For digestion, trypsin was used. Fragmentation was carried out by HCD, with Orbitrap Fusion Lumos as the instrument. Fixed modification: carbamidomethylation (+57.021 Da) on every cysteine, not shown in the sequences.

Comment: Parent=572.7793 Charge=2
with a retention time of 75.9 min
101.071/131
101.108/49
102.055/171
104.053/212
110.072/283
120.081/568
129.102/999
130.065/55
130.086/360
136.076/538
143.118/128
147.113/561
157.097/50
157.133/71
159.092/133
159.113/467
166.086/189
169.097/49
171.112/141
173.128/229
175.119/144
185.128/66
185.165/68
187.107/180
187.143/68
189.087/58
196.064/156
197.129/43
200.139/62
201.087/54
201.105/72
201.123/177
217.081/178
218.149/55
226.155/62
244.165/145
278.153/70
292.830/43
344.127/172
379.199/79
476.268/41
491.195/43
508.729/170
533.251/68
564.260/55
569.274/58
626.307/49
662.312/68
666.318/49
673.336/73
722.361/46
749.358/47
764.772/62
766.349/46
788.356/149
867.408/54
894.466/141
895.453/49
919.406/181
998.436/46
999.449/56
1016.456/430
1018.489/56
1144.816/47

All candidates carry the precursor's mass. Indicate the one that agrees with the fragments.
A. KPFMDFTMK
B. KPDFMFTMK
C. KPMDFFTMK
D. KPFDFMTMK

KPMDFFTMK, candidate C.

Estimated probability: 0.99
Marked peaks:
* 147.113 = y1 +K
* 278.153 = y2 +M
* 379.199 = y3 +T
* 673.336 = y5 +FF
* 788.356 = y6 +D
* 919.406 = y7 +M
* 1016.456 = y8 +P
* 508.729 = y8 2+
* 226.155 = b2 +KP
* 766.349 = b6
* 867.408 = b7 +T
* 998.436 = b8 +M
* 129.102 = y1-H2O
* 130.086 = y1-NH3
* 999.449 = y8-NH3
* 101.108 = a1
* 564.260 = precursor-NH3 2+
* 344.127 = internal PMD
* 491.195 = internal PMDF
* 104.053 = imm. M
* 120.081 = imm. F